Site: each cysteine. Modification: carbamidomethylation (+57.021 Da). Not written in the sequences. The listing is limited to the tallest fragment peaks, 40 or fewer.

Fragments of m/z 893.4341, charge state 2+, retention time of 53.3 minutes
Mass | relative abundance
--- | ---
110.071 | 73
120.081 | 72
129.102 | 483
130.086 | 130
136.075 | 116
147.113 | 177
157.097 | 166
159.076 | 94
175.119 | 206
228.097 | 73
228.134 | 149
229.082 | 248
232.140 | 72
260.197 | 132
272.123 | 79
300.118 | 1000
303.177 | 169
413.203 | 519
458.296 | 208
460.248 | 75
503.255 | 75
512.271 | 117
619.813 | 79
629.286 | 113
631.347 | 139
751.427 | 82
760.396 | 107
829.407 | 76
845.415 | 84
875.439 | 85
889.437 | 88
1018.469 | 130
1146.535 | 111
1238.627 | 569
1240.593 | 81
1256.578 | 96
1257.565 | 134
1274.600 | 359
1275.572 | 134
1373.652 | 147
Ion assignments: 175.119 (y1 +R); 303.177 (y2 +Q); 503.255 (y4 +AE); 631.347 (y5 +K); 760.396 (y6 +E); 889.437 (y7 +E); 1018.469 (y8 +E); 1146.535 (y9 +Q); 1274.600 (y10 +Q); 1373.652 (y11 +V); 229.082 (b2 +(fo)-EA); 300.118 (b3 +A); 413.203 (b4 +L); 512.271 (b5 +V); 1256.578 (y10-H2O); 1257.565 (y10-NH3); 629.286 (y10-NH3 2+); 272.123 (a3); 228.134 (int. VQ)
Candidate sequences:
- (fo)-EAALVQQEEEKAEQR	0.90
Theoretical neutral mass: 1784.8541 Da
Precursor error: -0.2 ppm
Backbone bonds with an ion: 12 of 14
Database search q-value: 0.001
Source protein: Spliceosome associated factor 3, U4/U6 recycling protein (SART3, Q15020)
Species: Homo sapiens
Neutral mass: 1784.854 Da

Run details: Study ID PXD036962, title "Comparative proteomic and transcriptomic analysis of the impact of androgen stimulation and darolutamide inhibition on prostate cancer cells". The sample was taken from Homo sapiens. Conditions of this sample: strain: VCaP; material: prostate cancer cell line. Digestion: trypsin. Fragment spectra were generated by HCD and measured on Q Exactive Plus.